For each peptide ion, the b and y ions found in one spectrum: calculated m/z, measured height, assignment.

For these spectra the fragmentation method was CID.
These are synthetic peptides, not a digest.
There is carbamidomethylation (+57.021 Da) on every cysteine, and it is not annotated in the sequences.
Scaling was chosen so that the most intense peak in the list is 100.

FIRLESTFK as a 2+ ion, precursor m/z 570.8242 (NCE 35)
261.160=3 [b2]
265.676=1 [b4++]
294.181=21 [y2]
306.155=1 [y5++]
330.197=1 [b5++]
373.713=1 [b6++]
395.229=8 [y3]
417.261=10 [b3]
424.237=2 [b7++]
440.748=7 [y7++]
482.261=43 [y4]
497.290=5 [y8++]
497.771=5 [b8++]
530.345=6 [b4]
611.304=5 [y5]
659.388=67 [b5]
724.388=15 [y6]
746.420=13 [b6]
847.467=61 [b7]
880.489=8 [y7]
994.536=100 [b8]

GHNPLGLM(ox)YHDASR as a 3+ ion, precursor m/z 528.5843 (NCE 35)
155.069=1 [b3++]
167.098=2 [y3++]
175.119=2 [y1]
195.088=21 [b2]
260.137=1 [b5++]
262.151=1 [y2]
293.141=2 [y5++]
309.131=10 [b3]
333.188=3 [y3]
345.190=1 [b7++]
374.672=1 [y6++]
406.183=1 [b4]
448.190=7 [y7++]
448.215=7 [y4]
500.239=2 [b9++]
504.732=4 [y8++]
519.267=12 [b5]
533.243=2 [y9++]
568.769=2 [b10++]
576.289=1 [b6]
585.274=4 [y5]
589.785=5 [y10++]
626.282=2 [b11++]
638.311=100 [y11++]
661.801=1 [b12++]
689.373=1 [b7]
695.333=85 [y12++]
748.337=4 [y6]
763.862=1 [y13++]
836.408=1 [b8]
895.373=2 [y7]
999.472=1 [b9]
1008.457=1 [y8]
1065.478=2 [y9]
1178.562=1 [y10]

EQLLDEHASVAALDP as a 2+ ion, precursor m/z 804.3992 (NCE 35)
231.098=2 [y2]
258.108=1 [b2]
344.182=1 [y3]
371.193=6 [b3]
415.219=3 [y4]
433.206=1 [b7++]
484.277=1 [b4]
486.256=1 [y5]
505.251=1 [y10++]
512.241=2 [b9++]
562.765=1 [y11++]
585.324=1 [y6]
597.293=2 [b11++]
599.304=2 [b5]
619.307=1 [y12++]
632.812=9 [b12++]
672.356=8 [y7]
689.354=17 [b13++]
728.346=1 [b6]
739.878=4 [y14++]
743.393=5 [y8]
746.868=100 [b14++]
865.405=1 [b7]
880.452=1 [y9]
936.442=2 [b8]
1009.495=4 [y10]
1023.474=2 [b9]
1122.543=8 [b10]
1124.522=3 [y11]
1193.580=7 [b11]
1237.606=2 [y12]
1264.617=5 [b12]
1350.690=1 [y13]
1377.701=8 [b13]
1492.728=2 [b14]

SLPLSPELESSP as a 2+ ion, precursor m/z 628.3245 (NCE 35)
201.123=3 [b2]
203.103=3 [y2]
290.135=3 [y3]
298.176=10 [b3]
411.260=22 [b4]
419.177=12 [y4]
498.292=57 [b5]
532.261=7 [y5]
595.345=3 [b6]
661.304=2 [y6]
724.388=8 [b7]
758.357=100 [y7]
837.472=22 [b8]
845.389=61 [y8]
958.473=1 [y9]
966.514=11 [b9]
1053.546=10 [b10]
1055.526=15 [y10]
1140.578=52 [b11]

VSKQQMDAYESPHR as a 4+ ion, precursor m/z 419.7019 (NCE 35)
137.082=1 [y3+++]
156.593=1 [y2++]
158.105=1 [b3++]
166.092=1 [y4+++]
175.119=2 [y1]
187.108=3 [b2]
205.119=2 [y3++]
209.107=1 [y5+++]
222.134=1 [b4++]
248.635=4 [y4++]
263.461=1 [y6+++]
286.164=1 [b5++]
287.140=1 [y7+++]
312.178=2 [y2]
315.203=1 [b3]
325.482=1 [y8+++]
351.684=3 [b6++]
369.163=1 [y9+++]
394.688=6 [y6++]
409.197=13 [b7++]
409.231=13 [y3]
430.206=7 [y7++]
443.261=1 [b4]
444.716=1 [b8++]
454.535=1 [y11+++]
487.720=9 [y8++]
496.263=7 [y4]
497.233=32 [y12+++]
501.230=1 [b13+++]
526.244=100 [y13+++]
526.247=100 [b9++]
553.240=4 [y9++]
571.320=2 [b5]
590.769=3 [b10++]
617.269=1 [y10++]
625.305=5 [y5]
634.285=1 [b11++]
681.299=2 [y11++]
702.360=1 [b6]
788.369=1 [y6]
817.387=1 [b7]
859.406=1 [y7]
888.424=1 [b8]
974.433=1 [y8]
1105.473=1 [y9]
1180.530=1 [b10]

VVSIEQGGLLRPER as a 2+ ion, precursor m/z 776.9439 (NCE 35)
286.176=27 [b3]
304.162=1 [y2]
399.260=22 [b4]
401.214=13 [y3]
420.756=2 [y7++]
449.267=8 [y8++]
513.296=22 [y9++]
528.303=2 [b5]
557.315=3 [y4]
625.367=3 [b12++]
634.359=26 [y11++]
656.361=5 [b6]
670.399=12 [y5]
677.875=9 [y12++]
713.383=4 [b7]
727.410=10 [y13++]
770.404=1 [b8]
783.484=1 [y6]
840.505=3 [y7]
883.488=2 [b9]
897.526=8 [y8]
996.572=3 [b10]
1025.585=3 [y9]
1152.674=11 [b11]
1154.628=100 [y10]
1249.726=1 [b12]
1267.712=2 [y11]
1354.744=1 [y12]
1378.769=9 [b13]
1453.812=1 [y13]

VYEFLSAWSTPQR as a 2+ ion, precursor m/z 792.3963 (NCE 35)
263.139=1 [b2]
303.178=1 [y2]
387.698=1 [y6++]
392.182=2 [b3]
400.230=34 [y3]
423.217=1 [y7++]
466.733=1 [y8++]
501.278=49 [y4]
523.275=1 [y9++]
539.250=3 [b4]
588.310=35 [y5]
652.334=12 [b5]
661.330=4 [y11++]
739.366=6 [b6]
742.862=1 [y12++]
774.389=100 [y6]
810.403=10 [b7]
845.426=14 [y7]
932.458=30 [y8]
996.483=27 [b8]
1045.542=7 [y9]
1083.515=28 [b9]
1184.562=14 [b10]
1192.611=6 [y10]
1281.615=1 [b11]
1321.654=3 [y11]
1409.674=1 [b12]
1484.717=1 [y12]

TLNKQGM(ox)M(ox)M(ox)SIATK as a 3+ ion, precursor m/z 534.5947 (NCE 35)
215.139=6 [b2]
229.142=1 [b4++]
248.160=1 [y2]
260.160=1 [y5++]
293.171=1 [b5++]
319.198=1 [y3]
329.182=1 [b3]
333.678=1 [y6++]
395.200=1 [b7++]
407.196=1 [y7++]
432.282=1 [y4]
457.277=1 [b4]
468.717=1 [b8++]
480.714=1 [y8++]
509.224=2 [y9++]
519.314=1 [y5]
542.235=1 [b9++]
573.254=2 [y10++]
585.336=1 [b5]
637.301=5 [y11++]
642.293=1 [b11++]
642.357=1 [b6]
666.349=1 [y6]
677.812=1 [b12++]
694.323=100 [y12++]
728.336=1 [b13++]
750.865=2 [y13++]
789.392=1 [b7]
813.384=1 [y7]
960.420=1 [y8]
1017.441=1 [y9]
1145.500=1 [y10]